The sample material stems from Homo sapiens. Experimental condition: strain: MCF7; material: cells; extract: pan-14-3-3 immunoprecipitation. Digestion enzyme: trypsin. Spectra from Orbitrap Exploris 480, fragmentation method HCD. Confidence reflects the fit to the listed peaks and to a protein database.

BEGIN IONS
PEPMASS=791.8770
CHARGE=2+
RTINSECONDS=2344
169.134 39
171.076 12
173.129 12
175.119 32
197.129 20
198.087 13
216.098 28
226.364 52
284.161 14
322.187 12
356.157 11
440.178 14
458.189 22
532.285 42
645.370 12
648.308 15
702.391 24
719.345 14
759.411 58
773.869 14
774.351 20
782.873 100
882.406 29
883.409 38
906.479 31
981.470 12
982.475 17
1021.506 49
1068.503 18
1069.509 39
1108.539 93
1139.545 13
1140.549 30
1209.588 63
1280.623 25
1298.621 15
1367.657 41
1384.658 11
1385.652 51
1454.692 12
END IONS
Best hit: QSSATSS[Formyl]FGGLGGGSVR, probable, 90%
Modifications: formylation on S7; Theoretical neutral mass: 1581.7383 Da; Error: +0.7 ppm; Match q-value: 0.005; From protein: Keratin, type I cytoskeletal 19 (KRT19, P08727); Location: 8-24; Organism: Homo sapiens; Residues the ladder does not order: G12-V16
Explained peaks: 175.119 -> y1; 198.087 -> b2-H2O; 216.098 -> b2; 356.157 -> b4-H2O; 458.189 -> b5-NH3; 532.285 -> y6; 645.370 -> y7; 702.391 -> y8; 759.411 -> y9; 782.873 -> p-H2O²⁺; 906.479 -> y10; 1021.506 -> y11; 1108.539 -> y12; 1209.588 -> y13; 1280.623 -> y14; 1367.657 -> y15; 1454.692 -> y16